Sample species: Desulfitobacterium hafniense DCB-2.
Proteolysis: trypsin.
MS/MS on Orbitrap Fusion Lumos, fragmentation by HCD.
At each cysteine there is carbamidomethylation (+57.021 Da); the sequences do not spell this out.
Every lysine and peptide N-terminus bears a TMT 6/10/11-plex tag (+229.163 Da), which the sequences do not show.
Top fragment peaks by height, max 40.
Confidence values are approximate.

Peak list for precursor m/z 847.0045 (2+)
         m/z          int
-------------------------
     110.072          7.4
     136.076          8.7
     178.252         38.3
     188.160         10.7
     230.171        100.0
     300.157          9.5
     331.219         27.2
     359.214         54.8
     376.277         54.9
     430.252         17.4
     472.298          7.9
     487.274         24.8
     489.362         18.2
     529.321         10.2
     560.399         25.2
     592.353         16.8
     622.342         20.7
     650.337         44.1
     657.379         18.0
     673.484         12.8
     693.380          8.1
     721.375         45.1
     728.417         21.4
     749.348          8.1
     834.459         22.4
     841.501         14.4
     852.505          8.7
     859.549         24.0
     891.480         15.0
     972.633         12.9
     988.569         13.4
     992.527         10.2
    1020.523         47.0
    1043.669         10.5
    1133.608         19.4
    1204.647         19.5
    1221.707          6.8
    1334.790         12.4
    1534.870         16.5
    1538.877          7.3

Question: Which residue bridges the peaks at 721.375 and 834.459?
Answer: With a residue mass of 113.084, leucine or isoleucine (L/I) matches the gap of 113.084.

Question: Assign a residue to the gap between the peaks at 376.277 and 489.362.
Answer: A gap of 113.085 fits leucine or isoleucine (L/I), residue mass 113.084.

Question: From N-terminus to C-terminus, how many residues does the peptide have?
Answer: It has 12 residues.

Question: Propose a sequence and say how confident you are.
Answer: EAGYALGEIALK
P(correct): 0.99

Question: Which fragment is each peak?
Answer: 136.076 immonium Y, 230.171 cleaved tag, 300.157 internal-LGE, 331.219 a1, 359.214 b1, 376.277 y1, 430.252 b2, 487.274 b3, 489.362 y2, 560.399 y3, 622.342 a4, 650.337 b4, 673.484 y4, 693.380 a5, 721.375 b5, 834.459 b6, 859.549 y6, 891.480 b7, 972.633 y7, 992.527 a8, 1020.523 b8, 1043.669 y8, 1133.608 b9, 1204.647 b10, 1334.790 y11